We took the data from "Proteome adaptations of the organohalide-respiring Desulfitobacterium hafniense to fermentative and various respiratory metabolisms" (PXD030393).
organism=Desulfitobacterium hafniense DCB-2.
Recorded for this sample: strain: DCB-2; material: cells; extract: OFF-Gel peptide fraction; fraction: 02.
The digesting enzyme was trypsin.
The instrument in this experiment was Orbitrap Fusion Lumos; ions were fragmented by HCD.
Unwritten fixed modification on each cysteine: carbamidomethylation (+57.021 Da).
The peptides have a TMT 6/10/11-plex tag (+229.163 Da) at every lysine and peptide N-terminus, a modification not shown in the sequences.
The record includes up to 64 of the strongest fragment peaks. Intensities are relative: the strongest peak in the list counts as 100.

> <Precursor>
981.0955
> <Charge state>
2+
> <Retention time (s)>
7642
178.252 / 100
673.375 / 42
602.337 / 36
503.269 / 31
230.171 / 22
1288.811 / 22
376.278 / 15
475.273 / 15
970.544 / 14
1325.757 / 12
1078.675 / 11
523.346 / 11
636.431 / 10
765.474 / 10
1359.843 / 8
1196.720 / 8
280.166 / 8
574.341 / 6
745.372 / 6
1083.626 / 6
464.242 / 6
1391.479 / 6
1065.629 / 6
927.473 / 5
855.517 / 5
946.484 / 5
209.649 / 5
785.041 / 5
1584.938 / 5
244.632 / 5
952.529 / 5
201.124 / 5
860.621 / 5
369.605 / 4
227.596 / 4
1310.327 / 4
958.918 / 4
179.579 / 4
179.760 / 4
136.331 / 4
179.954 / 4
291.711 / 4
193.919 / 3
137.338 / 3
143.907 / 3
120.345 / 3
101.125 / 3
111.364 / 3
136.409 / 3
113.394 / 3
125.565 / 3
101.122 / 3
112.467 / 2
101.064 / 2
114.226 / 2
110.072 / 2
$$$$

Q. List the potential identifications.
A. GSEVAPLSLIELFK
How sure: very strong
Next best: none in contention

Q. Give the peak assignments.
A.
ion	m/z
LS internal	201.124
cleaved tag	230.171
y(1)	376.278
a(3)	475.273
b(3)	503.269
y(2)	523.346
a(4)	574.341
b(4)	602.337
y(3)	636.431
b(5)	673.375
y(4)	765.474
b(8)-H2O	952.529
b(8)	970.544
y(7)	1078.675
b(9)	1083.626
b(10)	1196.720
y(9)	1288.811
b(11)	1325.757
y(10)	1359.843

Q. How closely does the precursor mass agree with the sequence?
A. That is an error of +5.8 ppm, since the calculated m/z is 981.0898.

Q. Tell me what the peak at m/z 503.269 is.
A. The ion at m/z 503.269 is b(3), corresponding to the first 3 residues (GSE), charge 1+.

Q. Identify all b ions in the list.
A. b3, b4, b5, b8, b9, b10 and b11.